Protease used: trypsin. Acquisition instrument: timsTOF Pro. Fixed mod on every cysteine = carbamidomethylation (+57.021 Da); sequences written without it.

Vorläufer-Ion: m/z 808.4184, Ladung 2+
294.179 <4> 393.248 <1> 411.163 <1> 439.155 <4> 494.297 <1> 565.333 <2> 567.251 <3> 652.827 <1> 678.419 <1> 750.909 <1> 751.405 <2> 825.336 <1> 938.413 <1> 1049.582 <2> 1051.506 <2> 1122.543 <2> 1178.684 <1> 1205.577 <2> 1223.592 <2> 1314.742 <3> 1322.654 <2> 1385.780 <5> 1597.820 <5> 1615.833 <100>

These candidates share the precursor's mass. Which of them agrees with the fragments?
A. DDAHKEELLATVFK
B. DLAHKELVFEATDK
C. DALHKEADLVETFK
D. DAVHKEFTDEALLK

Option A. Totals of matched b and y ions: 17 for A, 1 for B, 3 for C and 1 for D.

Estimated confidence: confident
Fragment annotation: 294.179: y2, 393.248: y3, 411.163: a4, 439.155: b4, 494.297: y4, 565.333: y5, 567.251: b5, 652.827: b12-H2O²⁺, 678.419: y6, 750.909: y13²⁺, 751.405: y13²⁺+i, 825.336: b7, 938.413: b8, 1049.582: y9, 1051.506: b9, 1122.543: b10, 1205.577: b11-H2O, 1223.592: b11, 1314.742: y11, 1322.654: b12, 1385.780: y12, 1615.833: p